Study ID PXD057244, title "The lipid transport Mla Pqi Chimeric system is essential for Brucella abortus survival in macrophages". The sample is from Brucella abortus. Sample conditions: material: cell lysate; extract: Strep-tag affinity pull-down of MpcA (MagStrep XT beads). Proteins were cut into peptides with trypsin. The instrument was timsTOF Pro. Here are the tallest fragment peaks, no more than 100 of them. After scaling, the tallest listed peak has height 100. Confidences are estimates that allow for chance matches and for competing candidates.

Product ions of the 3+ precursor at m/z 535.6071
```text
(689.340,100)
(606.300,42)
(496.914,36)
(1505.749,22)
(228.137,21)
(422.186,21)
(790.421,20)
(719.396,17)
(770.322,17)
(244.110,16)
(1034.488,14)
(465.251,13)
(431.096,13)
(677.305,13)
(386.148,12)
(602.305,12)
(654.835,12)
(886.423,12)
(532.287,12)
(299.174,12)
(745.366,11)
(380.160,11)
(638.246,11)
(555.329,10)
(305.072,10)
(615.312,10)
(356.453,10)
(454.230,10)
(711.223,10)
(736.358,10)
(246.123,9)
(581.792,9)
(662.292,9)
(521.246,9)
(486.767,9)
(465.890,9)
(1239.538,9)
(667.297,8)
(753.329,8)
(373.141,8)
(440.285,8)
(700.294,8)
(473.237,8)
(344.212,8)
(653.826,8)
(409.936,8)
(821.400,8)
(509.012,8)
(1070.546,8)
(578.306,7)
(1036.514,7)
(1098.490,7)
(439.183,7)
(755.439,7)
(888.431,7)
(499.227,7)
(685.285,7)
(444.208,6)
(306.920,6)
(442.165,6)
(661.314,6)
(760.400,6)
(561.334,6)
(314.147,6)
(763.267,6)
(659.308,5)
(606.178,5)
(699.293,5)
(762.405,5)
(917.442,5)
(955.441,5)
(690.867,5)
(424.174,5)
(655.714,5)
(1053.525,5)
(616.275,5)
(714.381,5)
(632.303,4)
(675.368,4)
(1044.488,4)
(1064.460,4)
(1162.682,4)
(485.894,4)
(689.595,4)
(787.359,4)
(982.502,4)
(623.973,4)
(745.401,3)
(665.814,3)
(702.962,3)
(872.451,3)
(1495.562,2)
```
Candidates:
* VQAGSKEDALALC[+57.0215]SR 99%
Mods: carbamidomethylation on C13 | Formula: C65H113N21O24S | Calculated monoisotopic mass: 1603.7988 Da | Precursor error: +0.4 ppm | Explained intensity: 36% | Bonds covered: 10 of 14 | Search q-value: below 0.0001 | From protein: SPOR domain-containing protein (BruAb1_0890, Q57DM9) | Location: 964-978 | Organism: Brucella abortus | Measured neutral mass: 1603.799 Da
Identified fragments: 228.137 b(2) | 299.174 b(3) | 422.186 y(3) | 444.208 internal KEDA | 581.792 y(10)++ | 606.300 y(5) | 653.826 y(12)++ | 689.340 y(13)++ | 719.396 y(6) | 790.421 y(7) | 886.423 b(9) | 888.431 y(8)-NH3 | 982.502 b(10)-NH3 | 1034.488 y(9) | 1053.525 b(11)-NH3 | 1070.546 b(11) | 1505.749 y(14)